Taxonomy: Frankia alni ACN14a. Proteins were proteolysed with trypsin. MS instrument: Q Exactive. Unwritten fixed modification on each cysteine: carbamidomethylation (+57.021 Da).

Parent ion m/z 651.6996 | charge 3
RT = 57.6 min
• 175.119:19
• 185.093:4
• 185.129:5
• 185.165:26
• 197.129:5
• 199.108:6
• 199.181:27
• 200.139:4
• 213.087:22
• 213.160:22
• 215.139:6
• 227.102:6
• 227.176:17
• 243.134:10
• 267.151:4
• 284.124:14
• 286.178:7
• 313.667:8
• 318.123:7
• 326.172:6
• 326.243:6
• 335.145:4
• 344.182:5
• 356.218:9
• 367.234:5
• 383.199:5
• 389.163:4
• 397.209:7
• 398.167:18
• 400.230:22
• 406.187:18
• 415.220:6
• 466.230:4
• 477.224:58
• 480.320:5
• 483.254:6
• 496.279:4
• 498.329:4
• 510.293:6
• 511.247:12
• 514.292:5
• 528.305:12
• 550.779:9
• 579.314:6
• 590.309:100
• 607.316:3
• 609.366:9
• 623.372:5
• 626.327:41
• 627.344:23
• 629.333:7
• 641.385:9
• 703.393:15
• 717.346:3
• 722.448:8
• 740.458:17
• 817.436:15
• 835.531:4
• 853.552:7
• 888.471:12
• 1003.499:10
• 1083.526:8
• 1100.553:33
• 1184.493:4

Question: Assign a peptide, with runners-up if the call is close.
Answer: {"VILETALLPDANIIAACR": "99%"}

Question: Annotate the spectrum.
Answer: 175.119 y1; 185.093 internal-PD-CO; 185.129 internal-AL; 185.165 a2; 199.181 internal-IL-CO; 213.087 internal-PD; 213.160 b2; 215.139 internal-LE-CO; 227.176 internal-IL; 243.134 internal-LE; 284.124 internal-PDA; 286.178 internal-TAL; 318.123 y2-NH3; 326.172 internal-LPD; 326.243 b3; 344.182 internal-LET; 356.218 internal-ILE; 389.163 y3-NH3; 397.209 internal-LPDA; 398.167 internal-PDAN; 406.187 y3; 415.220 internal-LETA; 477.224 y4; 550.779 y10^2; 590.309 y5; 607.316 y11^2; 609.366 b6-H2O; 703.393 y6; 722.448 b7-H2O; 740.458 b7; 817.436 y7; 835.531 b8-H2O; 888.471 y8; 1003.499 y9; 1083.526 y10-NH3; 1100.553 y10

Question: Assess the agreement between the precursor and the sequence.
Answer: The error is +0.2 ppm, given a calculated m/z of 651.6994.

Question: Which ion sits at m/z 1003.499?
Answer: For m/z 1003.499, the assignment is y9: the last 9 residues (DANIIAACR), charge 1+.

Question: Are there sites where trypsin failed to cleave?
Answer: Zero missed sites.